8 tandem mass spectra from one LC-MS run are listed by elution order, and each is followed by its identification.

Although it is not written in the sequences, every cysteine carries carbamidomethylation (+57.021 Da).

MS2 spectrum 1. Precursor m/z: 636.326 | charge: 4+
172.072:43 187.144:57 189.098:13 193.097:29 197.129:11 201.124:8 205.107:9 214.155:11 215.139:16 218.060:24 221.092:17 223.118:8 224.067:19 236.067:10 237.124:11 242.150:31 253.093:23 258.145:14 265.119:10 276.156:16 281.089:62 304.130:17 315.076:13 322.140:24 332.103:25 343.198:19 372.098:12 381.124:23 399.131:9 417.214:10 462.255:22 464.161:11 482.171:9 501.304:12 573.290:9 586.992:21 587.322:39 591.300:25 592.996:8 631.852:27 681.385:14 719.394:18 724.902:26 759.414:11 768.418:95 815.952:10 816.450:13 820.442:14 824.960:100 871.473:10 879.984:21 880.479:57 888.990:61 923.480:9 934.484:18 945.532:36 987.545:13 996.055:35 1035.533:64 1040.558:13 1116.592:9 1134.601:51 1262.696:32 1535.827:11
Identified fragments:
| m/z | ion |
|---|---|
| 172.072 | b2 |
| 187.144 | int. TL-CO |
| 193.097 | int. GY-CO |
| 197.129 | int. TL-H2O |
| 201.124 | int. LS |
| 214.155 | int. LQ-CO |
| 215.139 | int. TL |
| 218.060 | int. CG |
| 221.092 | int. GY |
| 223.118 | y4-NH3 2+ |
| 237.124 | int. YT-CO |
| 242.150 | int. LQ |
| 258.145 | y2-H2O |
| 265.119 | int. YT |
| 276.156 | y2 |
| 304.130 | int. GYT-H2O |
| 315.076 | b3-NH3 |
| 322.140 | int. GYT |
| 332.103 | b3 |
| 343.198 | int. TLQ |
| 372.098 | b4-NH3 |
| 381.124 | int. CGY |
| 462.255 | y4 |
| 482.171 | int. CGYT |
| 573.290 | y5-H2O |
| 591.300 | y5 |
| 592.996 | y16 3+ |
| 631.852 | y11 2+ |
| 681.385 | y12 2+ |
| 719.394 | y6 |
| 724.902 | y13 2+ |
| 759.414 | y14-H2O 2+ |
| 768.418 | y14 2+ |
| 815.952 | y15-H2O 2+ |
| 816.450 | y15-NH3 2+ |
| 820.442 | y7 |
| 824.960 | y15 2+ |
| 879.984 | y16-H2O 2+ |
| 880.479 | y16-NH3 2+ |
| 888.990 | y16 2+ |
| 934.484 | y8 |
| 945.532 | y17 2+ |
| 987.545 | y18-NH3 2+ |
| 996.055 | y18 2+ |
| 1035.533 | y9 |
| 1116.592 | y10-H2O |
| 1134.601 | y10 |
| 1262.696 | y11 |
| 1535.827 | y14 |
Proposed peptide: GNCGYTLQLSSVKVTNTKESVEK (0.99)
Elemental formula: C107H180N30O39S | Matched intensity: 82% | Residues whose order the peaks leave open: G1-N2, G4-Y5, S20-V21, E22-K23

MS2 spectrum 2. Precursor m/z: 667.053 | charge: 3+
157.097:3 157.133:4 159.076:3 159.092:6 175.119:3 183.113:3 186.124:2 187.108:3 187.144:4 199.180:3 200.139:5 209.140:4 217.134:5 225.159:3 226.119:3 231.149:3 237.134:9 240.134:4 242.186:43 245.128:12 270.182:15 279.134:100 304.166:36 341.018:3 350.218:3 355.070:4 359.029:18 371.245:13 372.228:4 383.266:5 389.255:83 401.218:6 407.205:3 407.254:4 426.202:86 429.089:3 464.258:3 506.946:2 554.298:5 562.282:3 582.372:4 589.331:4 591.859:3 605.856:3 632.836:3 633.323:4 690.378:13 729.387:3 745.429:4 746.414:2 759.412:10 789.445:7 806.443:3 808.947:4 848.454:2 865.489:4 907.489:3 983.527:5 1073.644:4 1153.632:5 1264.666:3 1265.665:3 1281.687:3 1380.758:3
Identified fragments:
| m/z | ion |
|---|---|
| 157.097 | b2 |
| 242.186 | a3 |
| 270.182 | b3 |
| 350.218 | int. LVH |
| 383.266 | b4 |
| 464.258 | int. VHVQ |
| 589.331 | y6 |
| 605.856 | b12 2+ |
| 632.836 | y13-NH3 2+ |
| 690.378 | y7 |
| 759.412 | y15 2+ |
| 789.445 | y8 |
| 808.947 | y16 2+ |
| 865.489 | y17 2+ |
| 983.527 | y10 |
| 1073.644 | b11 |
| 1153.632 | y12 |
| 1264.666 | y13-NH3 |
| 1265.665 | y13-NH3 iso1 |
| 1281.687 | y13 |
| 1380.758 | y14 |
Proposed peptide: GVILVHVQGIGHVTTAGNVK (0.99)
Elemental formula: C89H151N27O25 | Matched intensity: 23% | From protein: ATPase H(+)-transporting accessory protein 2 (ATP6AP2, Q9VHG4) | Residues: 75-94 | Organism: Drosophila melanogaster | Residues whose order the peaks leave open: G1-V2, G9-I10, T15-K20

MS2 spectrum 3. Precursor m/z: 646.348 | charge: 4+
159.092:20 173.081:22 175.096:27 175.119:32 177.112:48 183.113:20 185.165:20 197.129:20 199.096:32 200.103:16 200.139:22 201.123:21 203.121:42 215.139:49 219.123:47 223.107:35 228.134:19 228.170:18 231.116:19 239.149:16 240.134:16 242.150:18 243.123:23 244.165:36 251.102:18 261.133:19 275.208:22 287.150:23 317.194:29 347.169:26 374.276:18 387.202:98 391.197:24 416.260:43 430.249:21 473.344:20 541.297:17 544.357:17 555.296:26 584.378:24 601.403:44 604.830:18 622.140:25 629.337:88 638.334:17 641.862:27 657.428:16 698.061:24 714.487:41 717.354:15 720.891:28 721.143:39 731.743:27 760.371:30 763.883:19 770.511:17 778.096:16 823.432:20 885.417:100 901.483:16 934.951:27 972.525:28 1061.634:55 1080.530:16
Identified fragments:
| m/z | ion |
|---|---|
| 223.107 | a2 |
| 242.150 | int. GIA |
| 251.102 | b2 |
| 275.208 | y2 |
| 374.276 | y3 |
| 473.344 | y4 |
| 555.296 | b10 2+ |
| 584.378 | y5-NH3 |
| 601.403 | y5 |
| 604.830 | b11 2+ |
| 714.487 | y6 |
| 778.096 | y21 3+ |
| 885.417 | b16 2+ |
| 901.483 | b8 |
| 934.951 | b17 2+ |
| 972.525 | b9 |
Proposed peptide: YSPQRVGIAHVMADEDVIQVVKK (0.99)
Elemental formula: C114H188N32O34S | Matched intensity: 26% | From protein: AT06125p (Dmel\CG6195, Q9VDV2) | Residues: 341-363 | Organism: Drosophila melanogaster | Residues whose order the peaks leave open: Y1-S2, P3-I8, M12-D16

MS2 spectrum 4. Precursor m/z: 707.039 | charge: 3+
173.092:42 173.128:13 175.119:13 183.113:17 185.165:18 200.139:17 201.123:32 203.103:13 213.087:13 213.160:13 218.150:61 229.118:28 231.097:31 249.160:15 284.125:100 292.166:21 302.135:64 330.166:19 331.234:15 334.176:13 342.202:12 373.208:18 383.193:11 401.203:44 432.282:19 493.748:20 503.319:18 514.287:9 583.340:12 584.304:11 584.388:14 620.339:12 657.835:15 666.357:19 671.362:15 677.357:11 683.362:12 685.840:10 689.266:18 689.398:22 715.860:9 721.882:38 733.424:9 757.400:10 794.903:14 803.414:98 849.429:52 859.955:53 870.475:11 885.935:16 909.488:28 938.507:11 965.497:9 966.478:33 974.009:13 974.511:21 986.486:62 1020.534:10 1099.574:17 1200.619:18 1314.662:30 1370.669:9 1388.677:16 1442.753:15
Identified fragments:
| m/z | ion |
|---|---|
| 173.092 | b2 |
| 185.165 | int. VI-CO |
| 200.139 | y2-H2O |
| 201.123 | y2-NH3 |
| 203.103 | int. TE-CO |
| 213.087 | int. TE-H2O |
| 213.160 | int. VI |
| 218.150 | y2 |
| 229.118 | int. EV |
| 231.097 | int. TE |
| 284.125 | b3-H2O |
| 292.166 | int. YK |
| 302.135 | b3 |
| 330.166 | int. TEV |
| 331.234 | y3 |
| 342.202 | int. EVI |
| 373.208 | a4 |
| 383.193 | b4-H2O |
| 401.203 | b4 |
| 432.282 | y4 |
| 493.748 | y8 2+ |
| 503.319 | y5 |
| 514.287 | b5 |
| 657.835 | y11 2+ |
| 677.357 | b6 |
| 683.362 | y17 3+ |
| 689.398 | y6 |
| 715.860 | b12 2+ |
| 721.882 | y12 2+ |
| 794.903 | y13-NH3 2+ |
| 803.414 | y13 2+ |
| 849.429 | y7 |
| 859.955 | y14 2+ |
| 885.935 | b15-H2O 2+ |
| 909.488 | y15 2+ |
| 965.497 | y16-NH3 2+ |
| 974.009 | y16 2+ |
| 974.511 | y16 2+ iso1 |
| 986.486 | y8 |
| 1020.534 | b9 |
| 1099.574 | y9 |
| 1200.619 | y10 |
| 1314.662 | y11 |
| 1442.753 | y12 |
Proposed peptide: ATEVIYKNTLHCWATIAK (0.99)
Elemental formula: C96H151N25O27S | Matched intensity: 81% | From protein: ADP,ATP carrier protein (sesB, Q26365) | Residues: 260-277 | Organism: Drosophila melanogaster | Residues whose order the peaks leave open: A17-K18

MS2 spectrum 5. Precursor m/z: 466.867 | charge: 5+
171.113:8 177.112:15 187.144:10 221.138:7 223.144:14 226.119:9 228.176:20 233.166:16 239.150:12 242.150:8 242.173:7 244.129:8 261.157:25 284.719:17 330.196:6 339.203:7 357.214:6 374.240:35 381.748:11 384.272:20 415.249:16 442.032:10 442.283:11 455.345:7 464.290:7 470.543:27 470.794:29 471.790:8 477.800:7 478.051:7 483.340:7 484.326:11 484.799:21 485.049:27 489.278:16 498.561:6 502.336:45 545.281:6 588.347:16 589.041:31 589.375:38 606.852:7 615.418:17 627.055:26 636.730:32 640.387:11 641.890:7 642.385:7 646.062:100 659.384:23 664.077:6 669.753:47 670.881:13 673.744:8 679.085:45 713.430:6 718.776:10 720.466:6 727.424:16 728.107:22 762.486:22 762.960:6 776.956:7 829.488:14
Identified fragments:
| m/z | ion |
|---|---|
| 330.196 | y6 2+ |
| 415.249 | y8 2+ |
| 471.790 | y9 2+ |
| 489.278 | y4 |
| 545.281 | b9 2+ |
| 588.347 | y5 |
| 659.384 | y6 |
| 829.488 | y8 |
Proposed peptide: MLRGKTIECVSLIGLAVGREK (0.90)
Elemental formula: C100H180N30O29S2 | Matched intensity: 10% | From protein: FI07923p (Karybeta3, Q9VN44) | Residues: 553-573 | Organism: Drosophila melanogaster | Residues whose order the peaks leave open: M1-C9, V10-L12, G14-L15, G18-K21

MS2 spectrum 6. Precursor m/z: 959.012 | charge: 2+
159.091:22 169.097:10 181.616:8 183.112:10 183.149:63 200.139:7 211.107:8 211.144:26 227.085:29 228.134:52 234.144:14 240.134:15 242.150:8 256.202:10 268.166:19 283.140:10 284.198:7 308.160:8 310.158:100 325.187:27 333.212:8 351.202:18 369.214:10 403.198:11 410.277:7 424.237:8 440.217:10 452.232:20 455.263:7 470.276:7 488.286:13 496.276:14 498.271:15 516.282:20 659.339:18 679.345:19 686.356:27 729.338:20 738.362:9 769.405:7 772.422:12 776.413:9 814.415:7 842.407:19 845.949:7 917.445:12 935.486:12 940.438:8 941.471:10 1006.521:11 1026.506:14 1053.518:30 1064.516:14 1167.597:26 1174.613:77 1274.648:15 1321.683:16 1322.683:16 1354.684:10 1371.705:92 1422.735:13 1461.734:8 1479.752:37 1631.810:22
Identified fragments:
| m/z | ion |
|---|---|
| 200.139 | a2 |
| 211.107 | b2-NH3 |
| 228.134 | b2 |
| 234.144 | y2 |
| 240.134 | int. PAA |
| 268.166 | int. PIG |
| 308.160 | b3-NH3 |
| 325.187 | b3 |
| 333.212 | y3 |
| 369.214 | int. PIGT |
| 403.198 | int. GTFP |
| 440.217 | int. YLY |
| 496.276 | y4 |
| 516.282 | int. PIGTF |
| 659.339 | y5 |
| 679.345 | int. PAAYLY |
| 772.422 | y6 |
| 935.486 | y7 |
| 1006.521 | y8 |
| 1174.613 | y10 |
| 1321.683 | y11 |
| 1322.683 | y11 iso1 |
| 1422.735 | y12 |
| 1461.734 | y13-H2O |
| 1479.752 | y13 |
Proposed peptide: LNPIGTFPAAYLYYVSK (0.99)
Elemental formula: C94H137N19O24 | Matched intensity: 38% | Residues whose order the peaks leave open: L1-N2, P8-A9, S16-K17

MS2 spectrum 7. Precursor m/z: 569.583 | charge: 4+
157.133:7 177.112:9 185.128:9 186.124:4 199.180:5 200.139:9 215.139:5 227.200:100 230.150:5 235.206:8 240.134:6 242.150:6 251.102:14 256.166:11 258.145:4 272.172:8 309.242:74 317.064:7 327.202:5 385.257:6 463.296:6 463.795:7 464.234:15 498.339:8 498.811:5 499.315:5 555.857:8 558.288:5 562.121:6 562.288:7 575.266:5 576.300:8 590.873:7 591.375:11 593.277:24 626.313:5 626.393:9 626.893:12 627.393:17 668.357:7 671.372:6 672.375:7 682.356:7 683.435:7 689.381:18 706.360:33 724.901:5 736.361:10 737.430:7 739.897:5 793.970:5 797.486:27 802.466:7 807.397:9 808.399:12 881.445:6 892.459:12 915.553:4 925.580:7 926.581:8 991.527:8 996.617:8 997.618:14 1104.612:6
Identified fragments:
| m/z | ion |
|---|---|
| 230.150 | b2 |
| 258.145 | y2-H2O |
| 464.234 | y4 |
| 558.288 | b6-H2O |
| 575.266 | y5-H2O |
| 576.300 | b6 |
| 593.277 | y5 |
| 671.372 | b7-H2O |
| 672.375 | y12-NH3 2+ |
| 689.381 | b7 |
| 706.360 | y6 |
| 737.430 | y13 2+ |
| 793.970 | y14 2+ |
| 802.466 | b8 |
| 892.459 | y8 |
| 915.553 | b9 |
| 991.527 | y9 |
| 1104.612 | y10 |
Proposed peptide: TKSTASILIQKLVSVLESTEK (0.99)
Elemental formula: C100H179N25O34 | Matched intensity: 25% | From protein: E3 ubiquitin-protein ligase Ufd4 (Ufd4, Q9VL06) | Residues: 1015-1035 | Organism: Drosophila melanogaster | Residues whose order the peaks leave open: T1-K2, S3-S6, Q10-K11, S14-V15, S18-K21
Likely co-fragmented peptide: DYSRTIAGKEQLLIAAIAKGLEIIPR (5+, m/z 568.73): y2 272.172, y3 385.257, y4 498.339, b6 736.361, y7 797.486, b7 807.397, y8 925.580, y9 996.617

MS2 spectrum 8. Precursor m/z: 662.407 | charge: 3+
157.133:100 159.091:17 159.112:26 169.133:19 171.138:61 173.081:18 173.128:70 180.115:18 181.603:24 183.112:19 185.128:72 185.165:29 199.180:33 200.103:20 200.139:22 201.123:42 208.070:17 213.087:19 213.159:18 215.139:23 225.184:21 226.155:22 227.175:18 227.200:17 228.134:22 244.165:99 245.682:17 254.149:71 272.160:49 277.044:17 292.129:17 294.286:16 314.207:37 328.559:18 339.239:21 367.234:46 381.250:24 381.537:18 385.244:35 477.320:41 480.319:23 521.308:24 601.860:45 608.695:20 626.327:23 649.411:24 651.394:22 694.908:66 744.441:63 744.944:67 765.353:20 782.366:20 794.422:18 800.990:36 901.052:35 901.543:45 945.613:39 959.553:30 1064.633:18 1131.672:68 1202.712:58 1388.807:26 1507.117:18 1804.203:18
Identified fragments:
| m/z | ion |
|---|---|
| 157.133 | a2 |
| 173.128 | int. LS-CO |
| 183.112 | int. LS-H2O |
| 185.128 | b2 |
| 185.165 | int. LV-CO |
| 199.180 | int. IL-CO |
| 201.123 | int. LS |
| 213.159 | int. LV |
| 226.155 | y2-H2O |
| 227.175 | int. IL |
| 228.134 | int. VAG |
| 244.165 | y2 |
| 254.149 | b3-H2O |
| 272.160 | b3 |
| 314.207 | int. LSI |
| 339.239 | y3-H2O |
| 367.234 | b4-H2O |
| 381.250 | y6 2+ |
| 385.244 | b4 |
| 480.319 | b5-H2O |
| 601.860 | y11 2+ |
| 651.394 | y12 2+ |
| 694.908 | y13 2+ |
| 744.441 | y14 2+ |
| 744.944 | y14 2+ iso1 |
| 800.990 | y15 2+ |
| 901.052 | y17 2+ |
| 945.613 | y8 |
| 1131.672 | y10 |
| 1202.712 | y11 |
| 1388.807 | y13 |
Proposed peptide: ALSILVSVAGEALIKYLPK (0.99)
Elemental formula: C94H161N21O25 | Matched intensity: 65% | From protein: Lethal (3) 80Fj, isoform A (l(3)80Fj, Q7PLL6) | Residues: 2053-2071 | Organism: Drosophila melanogaster | Residues whose order the peaks leave open: A1-L2, G10-E11, A12-L13, I14-L17, P18-K19

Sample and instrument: Source organism: Drosophila melanogaster. Ovaries lysed in SDS, acetone precipitated, urea denatured, reduced, alkylated, trypsin digested; biotinylated peptides enriched on streptavidin beads and eluted with acetonitrile/TFA; label-free LC-MS/MS on Orbitrap Eclipse. Conditions of this sample: material: ovary; genotype: transgenic Zucchini-TurboID; treatment: bait: Zucchini-TurboID; extract: streptavidin-enriched biotinylated peptides. The proteins underwent trypsin digestion. Mass spectrometer Orbitrap Eclipse, fragmentation HCD.